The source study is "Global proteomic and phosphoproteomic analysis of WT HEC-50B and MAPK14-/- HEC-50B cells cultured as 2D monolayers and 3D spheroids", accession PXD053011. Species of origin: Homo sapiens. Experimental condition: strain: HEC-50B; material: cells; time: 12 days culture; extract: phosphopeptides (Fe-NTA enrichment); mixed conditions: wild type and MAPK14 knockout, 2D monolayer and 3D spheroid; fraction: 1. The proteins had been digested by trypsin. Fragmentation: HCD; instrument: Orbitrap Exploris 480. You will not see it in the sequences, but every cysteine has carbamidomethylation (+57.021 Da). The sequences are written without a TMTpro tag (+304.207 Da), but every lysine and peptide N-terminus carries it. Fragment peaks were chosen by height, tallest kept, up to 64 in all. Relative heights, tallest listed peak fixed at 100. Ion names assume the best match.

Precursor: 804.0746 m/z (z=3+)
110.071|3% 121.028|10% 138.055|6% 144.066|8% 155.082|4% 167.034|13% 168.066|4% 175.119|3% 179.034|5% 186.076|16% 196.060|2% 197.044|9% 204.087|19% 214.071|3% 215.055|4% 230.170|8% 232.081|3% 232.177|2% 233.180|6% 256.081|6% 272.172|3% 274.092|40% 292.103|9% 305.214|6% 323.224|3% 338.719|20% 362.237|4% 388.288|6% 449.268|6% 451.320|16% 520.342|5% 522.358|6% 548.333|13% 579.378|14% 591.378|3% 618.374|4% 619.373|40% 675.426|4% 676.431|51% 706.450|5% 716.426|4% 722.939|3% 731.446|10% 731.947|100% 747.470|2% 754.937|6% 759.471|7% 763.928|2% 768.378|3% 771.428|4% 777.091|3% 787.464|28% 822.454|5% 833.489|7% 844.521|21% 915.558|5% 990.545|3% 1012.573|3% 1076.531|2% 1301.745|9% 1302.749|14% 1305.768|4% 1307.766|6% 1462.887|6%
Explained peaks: {"451.320": "y(1) +K", "522.358": "y(2) +A", "579.378": "y(3) +G", "676.431": "y(4) +P", "338.719": "y(4)++", "747.470": "y(5) +A", "844.521": "y(6) +P", "915.558": "y(7) +A", "362.237": "b(1) +G", "449.268": "b(2) +S", "548.333": "b(3) +V", "619.373": "b(4) +A", "716.426": "b(5) +P", "787.464": "b(6) +A", "1012.573": "b(9) +PGA", "520.342": "a(3)", "591.378": "a(4)", "759.471": "a(6)", "138.055": "oxonium HexNAc fragment", "144.066": "oxonium HexNAc fragment", "168.066": "oxonium HexNAc-2H2O", "186.076": "oxonium HexNAc-H2O", "204.087": "oxonium HexNAc", "274.092": "oxonium NeuAc-H2O", "292.103": "oxonium NeuAc", "731.947": "Y0++", "833.489": "Y1++", "1462.887": "Y0", "155.082": "internal-PG", "305.214": "cleaved tag"}
What it could be: {"GS(O-HexNAc1Hex1NeuAc2)VAPAPGAK": "90%"}
Modified residues: O-linked sugar of composition HexNAc1Hex1NeuAc2 on S2
Chemical formula: C89[13C]14H170N16[15N]4O44
Theoretical neutral mass: 2409.2031 Da
Intensity explained: 73%
Bond coverage: 9 of 9
Observed mass: 2409.202 Da
Residues the ladder does not order: none